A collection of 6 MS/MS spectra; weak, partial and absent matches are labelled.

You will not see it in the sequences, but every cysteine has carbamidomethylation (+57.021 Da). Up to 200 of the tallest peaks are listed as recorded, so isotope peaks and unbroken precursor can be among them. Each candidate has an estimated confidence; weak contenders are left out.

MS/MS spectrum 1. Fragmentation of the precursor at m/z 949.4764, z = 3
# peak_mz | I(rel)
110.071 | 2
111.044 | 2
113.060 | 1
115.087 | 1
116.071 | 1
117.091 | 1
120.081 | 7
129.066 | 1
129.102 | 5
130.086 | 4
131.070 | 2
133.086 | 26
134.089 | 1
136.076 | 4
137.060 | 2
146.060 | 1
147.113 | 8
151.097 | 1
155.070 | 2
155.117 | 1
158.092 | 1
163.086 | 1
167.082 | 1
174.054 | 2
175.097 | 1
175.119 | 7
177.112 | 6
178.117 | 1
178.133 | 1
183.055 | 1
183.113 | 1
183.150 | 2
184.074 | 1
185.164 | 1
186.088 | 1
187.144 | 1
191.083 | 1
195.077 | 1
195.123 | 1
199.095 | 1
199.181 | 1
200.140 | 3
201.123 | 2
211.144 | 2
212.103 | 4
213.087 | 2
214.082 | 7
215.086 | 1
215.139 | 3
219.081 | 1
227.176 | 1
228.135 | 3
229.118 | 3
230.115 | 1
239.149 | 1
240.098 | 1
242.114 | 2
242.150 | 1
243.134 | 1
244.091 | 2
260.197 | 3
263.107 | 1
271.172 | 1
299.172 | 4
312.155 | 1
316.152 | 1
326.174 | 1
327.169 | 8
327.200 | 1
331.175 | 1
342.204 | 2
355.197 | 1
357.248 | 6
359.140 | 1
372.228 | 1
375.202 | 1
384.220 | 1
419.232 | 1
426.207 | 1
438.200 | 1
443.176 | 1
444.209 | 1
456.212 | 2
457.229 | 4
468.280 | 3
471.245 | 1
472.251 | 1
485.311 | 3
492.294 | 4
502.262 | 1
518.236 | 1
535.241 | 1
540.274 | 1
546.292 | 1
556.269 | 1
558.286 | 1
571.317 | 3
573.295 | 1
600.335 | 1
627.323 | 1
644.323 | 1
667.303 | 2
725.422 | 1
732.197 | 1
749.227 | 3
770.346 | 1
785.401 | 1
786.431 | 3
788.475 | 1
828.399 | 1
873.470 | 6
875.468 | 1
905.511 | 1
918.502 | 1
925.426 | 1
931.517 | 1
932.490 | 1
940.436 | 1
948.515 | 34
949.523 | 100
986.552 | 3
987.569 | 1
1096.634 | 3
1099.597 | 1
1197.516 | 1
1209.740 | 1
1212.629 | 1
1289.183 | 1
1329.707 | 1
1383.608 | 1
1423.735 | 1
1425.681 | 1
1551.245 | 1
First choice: NLTDLIDLVPNM(+15.99)CDDLLSSVDQPLK as its M+2 isotope
Match probability: 0.98
Competing matches: none in contention
Fragment matches: 147.113 (y1), 260.197 (y2), 357.248 (y3), 485.311 (y4), 600.335 (y5), 786.431 (y7), 873.470 (y8), 986.552 (y9), 228.135 (b2), 444.209 (b4), 785.401 (b7), 129.102 (y1-18), 130.086 (y1-17), 468.280 (y4-17), 312.155 (b3-17), 200.140 (a2), 342.204 (internal DLI), 359.140 (internal PNM(+15.99)), 457.229 (internal DLID), 749.227 (internal PNM(+15.99)CDD)

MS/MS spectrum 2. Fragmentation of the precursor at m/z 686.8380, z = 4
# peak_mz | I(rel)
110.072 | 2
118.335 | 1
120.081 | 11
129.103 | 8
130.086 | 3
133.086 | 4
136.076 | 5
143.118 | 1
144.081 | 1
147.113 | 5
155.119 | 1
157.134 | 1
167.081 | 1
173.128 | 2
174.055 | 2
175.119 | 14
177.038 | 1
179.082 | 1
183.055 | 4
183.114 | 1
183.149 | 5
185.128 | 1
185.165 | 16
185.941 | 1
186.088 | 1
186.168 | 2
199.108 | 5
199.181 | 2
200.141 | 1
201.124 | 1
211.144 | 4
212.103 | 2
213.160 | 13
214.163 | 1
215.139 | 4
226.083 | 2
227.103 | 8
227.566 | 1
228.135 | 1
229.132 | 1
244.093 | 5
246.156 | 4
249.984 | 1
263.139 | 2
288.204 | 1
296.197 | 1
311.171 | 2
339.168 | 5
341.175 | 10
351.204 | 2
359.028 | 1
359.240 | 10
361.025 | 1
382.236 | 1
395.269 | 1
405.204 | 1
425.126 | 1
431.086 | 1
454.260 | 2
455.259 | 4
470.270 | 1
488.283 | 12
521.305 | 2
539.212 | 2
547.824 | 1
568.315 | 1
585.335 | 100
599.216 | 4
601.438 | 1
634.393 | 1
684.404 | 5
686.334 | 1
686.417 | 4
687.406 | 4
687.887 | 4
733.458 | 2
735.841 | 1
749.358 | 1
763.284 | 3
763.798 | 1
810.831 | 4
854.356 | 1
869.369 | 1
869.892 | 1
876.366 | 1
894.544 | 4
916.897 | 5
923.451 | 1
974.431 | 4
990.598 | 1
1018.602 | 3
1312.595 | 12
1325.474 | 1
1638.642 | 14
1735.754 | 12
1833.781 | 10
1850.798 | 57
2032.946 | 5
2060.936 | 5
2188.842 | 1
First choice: VLLSICSLLCDPNPDDPLVPEIAR + a calcium ion in place of two protons (+37.947 Da) (site open)
Match probability: 0.40
Competing matches: none in contention
Fragment matches: 175.119 (y1), 246.156 (y2), 359.240 (y3), 488.283 (y4), 585.335 (y5), 684.404 (y6), 894.544 (y8), 213.160 (b2), 1850.798 (b16), 2060.936 (b18), 229.132 (y2-17), 470.270 (y4-18), 568.315 (y5-17), 395.269 (b4-18), 1833.781 (b16-17), 185.165 (a2), 2032.946 (a18), 157.134 (internal IA-28), 173.128 (internal LS-28), 183.114 (internal LS-18), 183.149 (internal PL-28), 185.128 (internal IA), 199.108 (internal PE-28), 201.124 (internal LS), 211.144 (internal PL), 212.103 (internal PN), 227.103 (internal PE), 186.168 (a2 iso1), 214.163 (b2 iso1)

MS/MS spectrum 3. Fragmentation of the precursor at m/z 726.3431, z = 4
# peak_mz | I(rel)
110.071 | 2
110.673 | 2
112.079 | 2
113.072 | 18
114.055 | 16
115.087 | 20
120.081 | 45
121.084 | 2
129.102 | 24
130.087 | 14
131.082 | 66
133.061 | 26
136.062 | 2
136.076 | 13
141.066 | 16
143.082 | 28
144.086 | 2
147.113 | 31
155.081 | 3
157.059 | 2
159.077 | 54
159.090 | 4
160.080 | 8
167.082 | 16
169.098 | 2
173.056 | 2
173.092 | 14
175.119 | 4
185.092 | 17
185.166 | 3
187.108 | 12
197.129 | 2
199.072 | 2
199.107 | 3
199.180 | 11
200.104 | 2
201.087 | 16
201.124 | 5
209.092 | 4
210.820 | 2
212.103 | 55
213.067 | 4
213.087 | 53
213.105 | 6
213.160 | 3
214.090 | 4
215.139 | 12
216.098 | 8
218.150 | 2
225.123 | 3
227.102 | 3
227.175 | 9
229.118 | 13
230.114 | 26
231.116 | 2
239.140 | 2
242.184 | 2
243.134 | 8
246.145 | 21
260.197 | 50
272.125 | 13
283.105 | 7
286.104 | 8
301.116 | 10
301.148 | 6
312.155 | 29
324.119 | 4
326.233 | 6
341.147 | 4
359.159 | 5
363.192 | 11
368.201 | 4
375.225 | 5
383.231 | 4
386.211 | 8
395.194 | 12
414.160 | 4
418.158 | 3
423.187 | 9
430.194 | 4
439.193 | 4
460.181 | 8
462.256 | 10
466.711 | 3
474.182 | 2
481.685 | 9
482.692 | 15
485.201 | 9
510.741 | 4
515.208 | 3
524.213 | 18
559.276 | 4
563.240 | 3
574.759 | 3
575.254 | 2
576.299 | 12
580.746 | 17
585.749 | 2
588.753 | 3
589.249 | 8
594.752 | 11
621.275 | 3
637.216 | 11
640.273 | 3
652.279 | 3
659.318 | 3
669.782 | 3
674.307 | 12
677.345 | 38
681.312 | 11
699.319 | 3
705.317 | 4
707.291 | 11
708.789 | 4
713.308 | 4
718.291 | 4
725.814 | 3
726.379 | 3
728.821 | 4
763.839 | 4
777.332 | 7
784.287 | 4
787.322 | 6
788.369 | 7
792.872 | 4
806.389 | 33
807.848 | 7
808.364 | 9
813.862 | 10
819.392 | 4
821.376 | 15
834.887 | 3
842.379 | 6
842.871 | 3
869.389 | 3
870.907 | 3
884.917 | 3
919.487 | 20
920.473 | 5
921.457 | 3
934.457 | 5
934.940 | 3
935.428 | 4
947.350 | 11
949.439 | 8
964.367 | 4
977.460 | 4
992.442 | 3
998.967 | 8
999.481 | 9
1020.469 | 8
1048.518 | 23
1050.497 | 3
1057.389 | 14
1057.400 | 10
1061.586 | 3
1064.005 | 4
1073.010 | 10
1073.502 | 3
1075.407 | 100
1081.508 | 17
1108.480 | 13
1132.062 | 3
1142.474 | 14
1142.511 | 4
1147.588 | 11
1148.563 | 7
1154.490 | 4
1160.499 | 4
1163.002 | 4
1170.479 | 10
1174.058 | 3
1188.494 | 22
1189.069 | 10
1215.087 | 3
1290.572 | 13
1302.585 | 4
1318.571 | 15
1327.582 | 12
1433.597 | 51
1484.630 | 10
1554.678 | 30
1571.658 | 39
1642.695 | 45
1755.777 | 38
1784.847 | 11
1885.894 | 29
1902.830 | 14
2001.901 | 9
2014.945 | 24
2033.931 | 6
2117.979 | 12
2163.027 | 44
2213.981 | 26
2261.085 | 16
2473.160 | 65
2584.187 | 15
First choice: unidentified

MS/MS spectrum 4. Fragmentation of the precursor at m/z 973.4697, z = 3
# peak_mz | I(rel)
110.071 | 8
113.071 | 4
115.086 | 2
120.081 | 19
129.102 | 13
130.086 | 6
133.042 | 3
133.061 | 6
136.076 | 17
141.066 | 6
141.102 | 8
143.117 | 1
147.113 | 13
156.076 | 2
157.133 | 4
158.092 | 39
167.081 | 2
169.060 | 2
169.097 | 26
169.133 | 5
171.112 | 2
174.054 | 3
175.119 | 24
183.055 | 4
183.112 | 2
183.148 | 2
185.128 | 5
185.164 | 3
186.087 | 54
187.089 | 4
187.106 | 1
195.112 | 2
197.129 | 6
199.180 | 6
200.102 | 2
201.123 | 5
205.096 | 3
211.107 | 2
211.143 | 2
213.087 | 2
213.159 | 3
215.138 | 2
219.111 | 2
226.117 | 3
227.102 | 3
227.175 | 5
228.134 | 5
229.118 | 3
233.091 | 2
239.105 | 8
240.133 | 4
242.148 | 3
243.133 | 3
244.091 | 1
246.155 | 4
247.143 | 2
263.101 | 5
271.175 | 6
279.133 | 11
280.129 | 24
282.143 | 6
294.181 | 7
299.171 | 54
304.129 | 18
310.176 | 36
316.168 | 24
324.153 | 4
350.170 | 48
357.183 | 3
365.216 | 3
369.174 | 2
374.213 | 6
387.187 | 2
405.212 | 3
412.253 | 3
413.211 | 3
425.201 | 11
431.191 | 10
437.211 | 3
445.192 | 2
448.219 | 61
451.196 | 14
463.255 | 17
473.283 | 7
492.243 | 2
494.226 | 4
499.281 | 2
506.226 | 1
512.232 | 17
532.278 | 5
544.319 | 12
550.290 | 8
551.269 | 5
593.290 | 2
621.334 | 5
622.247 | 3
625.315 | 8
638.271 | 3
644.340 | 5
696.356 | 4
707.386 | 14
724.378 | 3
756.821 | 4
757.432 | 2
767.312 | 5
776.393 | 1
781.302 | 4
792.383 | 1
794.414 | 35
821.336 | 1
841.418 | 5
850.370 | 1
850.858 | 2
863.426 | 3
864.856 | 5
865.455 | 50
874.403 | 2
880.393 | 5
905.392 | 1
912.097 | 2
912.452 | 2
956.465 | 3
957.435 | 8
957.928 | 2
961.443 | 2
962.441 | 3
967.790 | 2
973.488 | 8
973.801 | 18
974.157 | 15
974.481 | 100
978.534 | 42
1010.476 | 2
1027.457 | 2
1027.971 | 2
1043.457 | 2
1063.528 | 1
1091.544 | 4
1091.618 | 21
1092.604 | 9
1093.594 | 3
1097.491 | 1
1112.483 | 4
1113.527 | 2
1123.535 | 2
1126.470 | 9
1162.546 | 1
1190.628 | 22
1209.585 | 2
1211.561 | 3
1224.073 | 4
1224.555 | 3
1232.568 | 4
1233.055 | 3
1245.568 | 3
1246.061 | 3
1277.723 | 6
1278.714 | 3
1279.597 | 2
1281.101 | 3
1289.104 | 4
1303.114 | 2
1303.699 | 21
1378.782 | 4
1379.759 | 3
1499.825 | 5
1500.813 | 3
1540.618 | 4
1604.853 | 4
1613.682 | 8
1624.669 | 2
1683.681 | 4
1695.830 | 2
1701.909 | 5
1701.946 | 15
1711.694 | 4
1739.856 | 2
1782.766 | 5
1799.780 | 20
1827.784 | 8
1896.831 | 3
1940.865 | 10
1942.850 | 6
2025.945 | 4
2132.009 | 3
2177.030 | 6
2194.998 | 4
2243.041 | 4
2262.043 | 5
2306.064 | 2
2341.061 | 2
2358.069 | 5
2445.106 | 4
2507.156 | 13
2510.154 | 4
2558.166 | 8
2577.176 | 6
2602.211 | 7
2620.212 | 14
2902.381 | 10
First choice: NAILSDEIYCPPETSVLLASYAVQAR with a calcium ion in place of two protons (+37.947 Da); the site is not settled
Match probability: 0.90
Competing matches: none in contention
Fragment matches: 175.119 (y1), 246.155 (y2), 374.213 (y3), 473.283 (y4), 544.319 (y5), 707.386 (y6), 794.414 (y7), 865.455 (y8), 978.534 (y9), 1091.618 (y10), 1277.723 (y12), 1378.782 (y13), 1604.853 (y15), 1701.909 (y16), 2507.156 (y22), 2620.212 (y23), 186.087 (b2), 299.171 (b3), 412.253 (b4), 499.281 (b5), 781.302 (b7), 1540.618 (b13), 1827.784 (b16), 1940.865 (b17), 357.183 (y3-17), 776.393 (y7-18), 1245.568 (y22-17^2), 2602.211 (y23-18), 169.060 (b2-17), 282.143 (b3-17), 1624.669 (b14-17), 1711.694 (b15-17), 2194.998 (b20-17), 2358.069 (b21-17), 158.092 (a2), 271.175 (a3), 1799.780 (a16), 967.790 (precursor-17^3), 324.153 (internal PPE), 425.201 (internal PPET), 512.232 (internal PPETS), 133.042 (C(cam) immonium), 136.076 (Y immonium), 187.089 (b2 iso1), 1246.061 (y22-17^2 iso1)

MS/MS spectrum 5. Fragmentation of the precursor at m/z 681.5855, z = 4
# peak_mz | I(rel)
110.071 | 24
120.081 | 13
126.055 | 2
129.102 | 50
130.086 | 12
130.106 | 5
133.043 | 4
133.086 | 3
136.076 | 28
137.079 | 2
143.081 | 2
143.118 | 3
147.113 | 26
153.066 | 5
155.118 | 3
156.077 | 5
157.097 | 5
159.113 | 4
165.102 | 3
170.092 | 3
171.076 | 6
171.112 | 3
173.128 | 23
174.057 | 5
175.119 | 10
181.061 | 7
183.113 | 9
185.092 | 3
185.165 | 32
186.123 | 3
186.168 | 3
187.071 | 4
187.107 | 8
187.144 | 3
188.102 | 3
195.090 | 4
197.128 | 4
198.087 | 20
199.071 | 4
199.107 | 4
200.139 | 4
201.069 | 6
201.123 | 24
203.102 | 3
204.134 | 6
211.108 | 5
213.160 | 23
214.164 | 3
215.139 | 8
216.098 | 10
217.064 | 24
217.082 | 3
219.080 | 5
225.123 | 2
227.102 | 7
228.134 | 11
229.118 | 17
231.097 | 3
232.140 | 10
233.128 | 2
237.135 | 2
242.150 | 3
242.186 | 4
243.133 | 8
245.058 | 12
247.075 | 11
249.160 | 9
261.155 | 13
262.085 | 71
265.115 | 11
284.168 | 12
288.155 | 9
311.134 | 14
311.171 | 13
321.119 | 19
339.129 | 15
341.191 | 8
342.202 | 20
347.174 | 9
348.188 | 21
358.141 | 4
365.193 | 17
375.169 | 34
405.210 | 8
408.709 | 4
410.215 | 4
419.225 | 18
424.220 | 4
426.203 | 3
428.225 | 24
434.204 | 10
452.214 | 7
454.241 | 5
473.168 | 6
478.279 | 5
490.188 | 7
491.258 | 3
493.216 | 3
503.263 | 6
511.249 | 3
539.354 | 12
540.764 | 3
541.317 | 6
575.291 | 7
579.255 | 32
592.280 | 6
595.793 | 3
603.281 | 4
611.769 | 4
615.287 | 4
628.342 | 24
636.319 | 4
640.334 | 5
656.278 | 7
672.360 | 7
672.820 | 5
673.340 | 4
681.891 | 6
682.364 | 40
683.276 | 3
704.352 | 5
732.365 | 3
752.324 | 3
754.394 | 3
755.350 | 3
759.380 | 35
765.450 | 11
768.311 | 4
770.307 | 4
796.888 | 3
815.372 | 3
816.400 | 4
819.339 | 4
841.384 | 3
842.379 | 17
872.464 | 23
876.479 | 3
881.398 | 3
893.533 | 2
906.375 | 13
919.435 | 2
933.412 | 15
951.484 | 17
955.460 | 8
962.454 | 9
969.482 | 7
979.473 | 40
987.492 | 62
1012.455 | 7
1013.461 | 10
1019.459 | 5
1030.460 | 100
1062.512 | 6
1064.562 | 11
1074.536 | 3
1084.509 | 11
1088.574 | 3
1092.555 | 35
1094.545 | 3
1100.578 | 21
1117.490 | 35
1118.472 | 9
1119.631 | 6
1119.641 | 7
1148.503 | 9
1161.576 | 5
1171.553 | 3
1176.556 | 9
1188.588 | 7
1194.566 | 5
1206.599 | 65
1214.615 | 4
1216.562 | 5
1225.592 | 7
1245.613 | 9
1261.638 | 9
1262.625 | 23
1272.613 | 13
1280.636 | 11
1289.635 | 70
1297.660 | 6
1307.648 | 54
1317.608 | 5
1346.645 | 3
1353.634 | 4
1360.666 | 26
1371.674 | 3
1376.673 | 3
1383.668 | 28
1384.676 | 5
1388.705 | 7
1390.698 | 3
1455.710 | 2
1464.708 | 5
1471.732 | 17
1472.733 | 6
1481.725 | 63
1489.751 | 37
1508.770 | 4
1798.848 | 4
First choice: INHLGHSGYLNTVTVSPD(-18.01)GSLCASGGK
Match probability: 0.75
Competing matches: INHLGHSGYLNTVTVSPDGS(-18.01)LCASGGK (confidence 0.10)
The site of the modification is ambiguous.
Fragment matches (first sequence): 147.113 (y1), 204.134 (y2), 261.155 (y3), 348.188 (y4), 419.225 (y5), 579.255 (y6), 933.412 (y10), 1030.460 (y11), 1117.490 (y12), 1216.562 (y13), 1317.608 (y14), 228.134 (b2), 365.193 (b3), 478.279 (b4), 672.360 (b6), 408.709 (b8^2), 979.473 (b9), 1092.555 (b10), 1206.599 (b11), 1307.648 (b12), 503.263 (b14^3), 129.102 (y1-18), 130.086 (y1-17), 186.123 (y2-18), 187.107 (y2-17), 1012.455 (y11-18), 1171.553 (y24-17^2), 211.108 (b2-17), 962.454 (b9-17), 1289.635 (b12-18), 1388.705 (b13-18), 1489.751 (b14-18), 200.139 (a2), 951.484 (a9), 1064.562 (a10), 198.087 (internal ASG-18), 216.098 (internal ASG), 288.155 (internal TVS), 339.129 (internal SPD(-18.01)G), 452.214 (internal PD(-18.01)GSL), 110.071 (H immonium), 133.043 (C(cam) immonium), 136.076 (Y immonium), 130.106 (y1-18 iso1), 137.079 (Y immonium iso1)

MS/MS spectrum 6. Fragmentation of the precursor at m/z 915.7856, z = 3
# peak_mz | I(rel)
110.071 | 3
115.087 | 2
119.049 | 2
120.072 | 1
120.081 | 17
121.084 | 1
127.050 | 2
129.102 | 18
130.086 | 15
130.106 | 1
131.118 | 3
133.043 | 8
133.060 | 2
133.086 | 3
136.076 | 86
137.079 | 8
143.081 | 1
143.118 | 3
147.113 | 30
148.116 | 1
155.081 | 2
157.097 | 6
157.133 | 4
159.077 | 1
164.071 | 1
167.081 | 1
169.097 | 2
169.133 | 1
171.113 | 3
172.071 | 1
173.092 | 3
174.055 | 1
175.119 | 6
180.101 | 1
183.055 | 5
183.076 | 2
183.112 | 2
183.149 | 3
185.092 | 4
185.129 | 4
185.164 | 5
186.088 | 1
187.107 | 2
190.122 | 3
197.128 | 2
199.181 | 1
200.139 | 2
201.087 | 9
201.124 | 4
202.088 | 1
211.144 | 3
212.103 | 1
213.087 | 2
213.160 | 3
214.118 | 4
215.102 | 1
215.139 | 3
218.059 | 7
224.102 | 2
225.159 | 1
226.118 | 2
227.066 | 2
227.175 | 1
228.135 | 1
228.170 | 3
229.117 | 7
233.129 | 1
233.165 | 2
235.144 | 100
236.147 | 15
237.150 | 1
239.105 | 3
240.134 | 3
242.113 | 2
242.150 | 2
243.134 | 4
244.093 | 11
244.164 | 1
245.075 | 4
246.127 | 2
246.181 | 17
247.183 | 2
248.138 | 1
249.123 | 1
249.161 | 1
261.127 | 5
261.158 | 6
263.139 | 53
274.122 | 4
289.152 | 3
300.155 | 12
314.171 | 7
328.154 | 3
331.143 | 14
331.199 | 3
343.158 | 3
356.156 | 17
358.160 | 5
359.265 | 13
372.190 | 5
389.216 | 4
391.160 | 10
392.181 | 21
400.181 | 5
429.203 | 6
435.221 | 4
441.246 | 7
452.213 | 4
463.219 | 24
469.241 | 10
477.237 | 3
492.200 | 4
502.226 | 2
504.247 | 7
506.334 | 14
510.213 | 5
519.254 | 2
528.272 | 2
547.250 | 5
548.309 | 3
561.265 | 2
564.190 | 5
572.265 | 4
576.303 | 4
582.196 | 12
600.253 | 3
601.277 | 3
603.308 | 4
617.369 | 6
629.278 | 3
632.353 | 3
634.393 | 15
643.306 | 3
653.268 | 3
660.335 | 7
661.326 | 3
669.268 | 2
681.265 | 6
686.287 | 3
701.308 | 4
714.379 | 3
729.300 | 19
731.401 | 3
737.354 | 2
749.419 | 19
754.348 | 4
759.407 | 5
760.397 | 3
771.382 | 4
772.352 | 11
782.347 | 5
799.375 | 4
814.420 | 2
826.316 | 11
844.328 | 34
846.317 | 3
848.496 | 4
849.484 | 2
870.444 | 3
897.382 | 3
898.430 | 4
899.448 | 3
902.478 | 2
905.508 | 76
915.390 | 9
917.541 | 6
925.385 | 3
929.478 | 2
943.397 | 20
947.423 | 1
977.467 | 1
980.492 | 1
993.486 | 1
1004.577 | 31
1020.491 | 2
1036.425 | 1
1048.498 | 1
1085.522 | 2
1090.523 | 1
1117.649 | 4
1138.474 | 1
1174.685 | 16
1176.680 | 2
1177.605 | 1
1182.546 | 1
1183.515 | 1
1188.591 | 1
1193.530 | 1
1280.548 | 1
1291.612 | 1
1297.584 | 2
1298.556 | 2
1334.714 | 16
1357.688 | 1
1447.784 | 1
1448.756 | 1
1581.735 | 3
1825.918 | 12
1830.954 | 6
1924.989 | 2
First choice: YVEAIEDVPSGNICGLVGVDQFLVK with an aluminium ion in place of three protons (+23.958 Da) (unlocalised)
Match probability: 0.90
Competing matches: none in contention
Fragment matches: 147.113 (y1), 246.181 (y2), 359.265 (y3), 506.334 (y4), 634.393 (y5), 749.419 (y6), 905.508 (y8), 1004.577 (y9), 1174.685 (y11), 1334.714 (y12), 1447.784 (y13), 1085.522 (y20^2), 263.139 (b2), 392.181 (b3), 463.219 (b4), 576.303 (b5), 729.300 (b6), 844.328 (b7), 943.397 (b8), 1298.556 (b12), 129.102 (y1-18), 130.086 (y1-17), 228.170 (y2-18), 617.369 (y5-17), 731.401 (y6-18), 826.316 (b7-18), 925.385 (b8-18), 235.144 (a2), 435.221 (a4), 548.309 (a5), 701.308 (a6), 143.118 (internal GL-28), 157.097 (internal VG), 157.133 (internal AI-28), 167.081 (internal PS-18), 169.133 (internal VP-28), 171.113 (internal GL), 172.071 (internal GN), 173.092 (internal EA-28), 183.076 (internal EA-18), 185.092 (internal PS), 185.129 (internal AI), 185.164 (internal LV-28), 187.107 (internal DV-28), 197.128 (internal VP), 200.139 (internal NI-28), 201.087 (internal EA), 201.124 (internal VE-28), 213.160 (internal LV), 215.102 (internal DV), 218.059 (internal CG), 224.102 (internal PSG-18), 228.135 (internal NI), 229.117 (internal VE), 233.165 (internal FL-28), 242.113 (internal PSG), 244.093 (internal DQ), 246.127 (internal IC-28), 261.158 (internal FL), 274.122 (internal IC), 300.155 (internal VEA), 314.171 (internal EAI), 331.143 (internal ICG), 343.158 (internal VDQ), 356.156 (internal PSGN), 372.190 (internal SGNI), 389.216 (internal QFL), 391.160 (internal DQF), 400.181 (internal GVDQ), 469.241 (internal PSGNI), 504.247 (internal DQFL), 120.081 (F immonium), 133.043 (C(cam) immonium), 136.076 (Y immonium), 121.084 (F immonium iso1), 130.106 (y1-18 iso1), 137.079 (Y immonium iso1), 148.116 (y1 iso1), 202.088 (internal EA iso1), 236.147 (a2 iso1), 237.150 (a2 iso2), 247.183 (y2 iso1)

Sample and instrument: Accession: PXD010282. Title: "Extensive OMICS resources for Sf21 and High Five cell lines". The study's record names Spodoptera frugiperda and Trichoplusia ni. Digest: trypsin. Charge deconvolution was applied to those fragments whose charge was readable.